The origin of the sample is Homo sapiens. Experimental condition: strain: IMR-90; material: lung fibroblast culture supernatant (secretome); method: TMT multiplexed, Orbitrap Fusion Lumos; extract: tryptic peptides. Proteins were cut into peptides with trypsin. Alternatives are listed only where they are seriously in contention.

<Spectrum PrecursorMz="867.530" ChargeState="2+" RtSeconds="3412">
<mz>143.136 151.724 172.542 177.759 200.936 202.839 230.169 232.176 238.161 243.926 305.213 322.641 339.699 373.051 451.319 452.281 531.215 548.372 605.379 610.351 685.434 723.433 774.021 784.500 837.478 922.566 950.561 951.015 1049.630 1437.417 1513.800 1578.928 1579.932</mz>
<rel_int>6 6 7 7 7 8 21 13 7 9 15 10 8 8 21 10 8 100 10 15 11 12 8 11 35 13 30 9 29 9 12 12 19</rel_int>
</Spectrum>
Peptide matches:
#1 (+304.21)-FGTINIVHPK(+304.21), high
Calculated monoisotopic mass: 1733.0485 Da
Intensity explained: 60%
Bond coverage: 8 of 9
Protein: Phosphoserine aminotransferase (PSAT1, Q9Y617)
Residues: 118-127
Protein's organism: Homo sapiens
Neutral mass: 1733.045 Da
Residues the ladder does not order: G2-T3
Fragment ions: 548.372 is y2; 837.478 is b5; 950.561 is b6; 1049.630 is b7; 451.319 is y1; 305.213 is whole tag; 610.351 is b3; 922.566 is a6; 723.433 is b4; 784.500 is y4; 685.434 is y3; 452.281 is b1